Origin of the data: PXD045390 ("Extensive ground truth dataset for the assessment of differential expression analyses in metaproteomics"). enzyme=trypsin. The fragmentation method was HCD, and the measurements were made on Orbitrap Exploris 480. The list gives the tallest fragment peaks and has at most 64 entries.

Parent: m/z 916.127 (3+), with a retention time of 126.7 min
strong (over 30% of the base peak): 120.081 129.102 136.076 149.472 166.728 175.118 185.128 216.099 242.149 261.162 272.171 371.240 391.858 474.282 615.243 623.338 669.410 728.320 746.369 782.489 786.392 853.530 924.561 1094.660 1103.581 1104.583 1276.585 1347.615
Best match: LADDM(ox)LETMYDAPGIGLAAIQIGVPR (50%); or LADDMLETM(ox)YDAPGIGLAAIQIGVPR (40%)
Assigned peaks (first sequence): 136.076 immonium Y, 175.118 y1+, 185.128 b2+, 242.149 internal IQ, 272.171 y2+, 371.240 y3+, 669.410 y6+, 782.489 y7+, 853.530 y8+, 924.561 y9+, 1094.660 y11+